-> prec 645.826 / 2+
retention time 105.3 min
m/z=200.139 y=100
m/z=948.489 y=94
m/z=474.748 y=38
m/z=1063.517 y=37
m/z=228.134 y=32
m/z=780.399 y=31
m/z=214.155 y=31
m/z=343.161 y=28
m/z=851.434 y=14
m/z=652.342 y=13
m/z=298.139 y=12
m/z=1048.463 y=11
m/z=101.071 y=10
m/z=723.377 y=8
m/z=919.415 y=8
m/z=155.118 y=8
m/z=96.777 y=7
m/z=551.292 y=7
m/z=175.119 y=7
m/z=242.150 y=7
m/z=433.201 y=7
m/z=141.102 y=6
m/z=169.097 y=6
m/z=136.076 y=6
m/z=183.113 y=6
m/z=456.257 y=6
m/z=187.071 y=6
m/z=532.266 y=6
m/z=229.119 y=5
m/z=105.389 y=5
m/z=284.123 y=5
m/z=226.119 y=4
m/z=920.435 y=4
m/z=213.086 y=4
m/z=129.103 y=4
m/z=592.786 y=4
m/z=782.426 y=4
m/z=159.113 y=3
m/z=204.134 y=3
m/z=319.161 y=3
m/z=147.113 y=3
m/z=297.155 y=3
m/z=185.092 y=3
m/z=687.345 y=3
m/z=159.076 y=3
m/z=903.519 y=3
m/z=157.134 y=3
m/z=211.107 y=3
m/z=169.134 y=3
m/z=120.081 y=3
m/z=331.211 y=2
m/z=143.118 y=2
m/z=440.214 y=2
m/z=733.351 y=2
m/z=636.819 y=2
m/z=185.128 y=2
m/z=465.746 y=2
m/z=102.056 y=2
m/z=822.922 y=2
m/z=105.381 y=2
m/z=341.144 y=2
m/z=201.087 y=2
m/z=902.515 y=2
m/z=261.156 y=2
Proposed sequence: (cam)-GLDPAGATGYGVR, 65%
Measured neutral mass: 1289.637 Da
Labelled peaks:
| m/z | ion |
|---|---|
| 136.076 | Imm-Y |
| 141.102 | internal PA-CO |
| 159.076 | internal TG |
| 169.097 | internal PA |
| 175.119 | y1 |
| 185.092 | internal DP-CO |
| 200.139 | a2 |
| 213.086 | internal DP |
| 226.119 | internal PAG |
| 228.134 | b2 |
| 229.119 | internal LD |
| 284.123 | internal DPA |
| 297.155 | internal PAGA |
| 331.211 | y3 |
| 341.144 | internal DPAG |
| 343.161 | b3 |
| 440.214 | b4 |
| 465.746 | y10-H2O++ |
| 474.748 | y10++ |
| 532.266 | y11++ |
| 551.292 | y5 |
| 636.819 | p-H2O++ |
| 652.342 | y6 |
| 723.377 | y7 |
| 780.399 | y8 |
| 851.434 | y9 |
| 948.489 | y10 |
| 1063.517 | y11 |

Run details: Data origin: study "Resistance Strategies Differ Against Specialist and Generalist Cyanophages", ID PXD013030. Experimental condition: organism: Synechococcus; treatment: cyanophage infection. The digesting enzyme was trypsin. The instrument in this experiment was Q Exactive; ions were fragmented by HCD.